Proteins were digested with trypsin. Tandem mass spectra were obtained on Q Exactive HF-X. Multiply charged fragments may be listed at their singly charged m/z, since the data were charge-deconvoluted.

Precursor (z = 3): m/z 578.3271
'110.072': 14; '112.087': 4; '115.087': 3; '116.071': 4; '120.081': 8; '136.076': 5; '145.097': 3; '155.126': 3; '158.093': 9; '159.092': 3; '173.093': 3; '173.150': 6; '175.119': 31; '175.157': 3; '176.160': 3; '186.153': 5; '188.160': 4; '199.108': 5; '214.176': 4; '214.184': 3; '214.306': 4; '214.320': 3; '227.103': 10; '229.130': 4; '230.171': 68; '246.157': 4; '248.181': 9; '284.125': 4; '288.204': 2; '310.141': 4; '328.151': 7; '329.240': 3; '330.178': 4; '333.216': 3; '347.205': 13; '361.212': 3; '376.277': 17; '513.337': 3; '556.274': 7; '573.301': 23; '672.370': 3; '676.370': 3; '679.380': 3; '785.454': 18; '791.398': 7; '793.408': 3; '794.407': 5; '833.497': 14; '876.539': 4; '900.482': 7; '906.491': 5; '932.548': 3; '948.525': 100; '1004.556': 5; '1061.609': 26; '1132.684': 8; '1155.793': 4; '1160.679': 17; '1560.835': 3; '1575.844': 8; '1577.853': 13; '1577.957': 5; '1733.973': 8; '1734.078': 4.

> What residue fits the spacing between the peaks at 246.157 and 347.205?
The difference is 101.048, which corresponds to threonine (T), residue mass 101.048.

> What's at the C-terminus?
Residue: arginine (R).

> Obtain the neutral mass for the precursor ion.
1731.959 Da, obtained as 3 × (m/z − 1.00728).

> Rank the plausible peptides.
[TMT6plex]-MK[TMT6plex]DDLVPETAR (99%)

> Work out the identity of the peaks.
948.525 b4, 230.171 intact tag, 175.119 y1, 1061.609 b5, 573.301 y5, 785.454 y7, 1160.679 b6, 833.497 b3, 347.205 y3, 227.103 internal-PE, 158.093 y1-NH3, 1132.684 a6, 900.482 y8, 328.151 internal-PET, 556.274 y5-NH3, 199.108 internal-PE-CO, 310.141 internal-PET-H2O, 330.178 y3-NH3, 112.087 imm R-NH3, 246.157 y2, 229.130 y2-NH3, 333.216 a1, 361.212 b1, 173.093 internal-TA, 672.370 y6, 145.097 internal-TA-CO

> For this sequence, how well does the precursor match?
The computed m/z is 578.3271; the error is therefore 0.0 ppm.

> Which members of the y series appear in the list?
y1, y2, y3, y5, y6, y7 and y8.

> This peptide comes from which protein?
Zinc finger protein 512B (ZNF512B, Q96KM6), residues 711 to 721.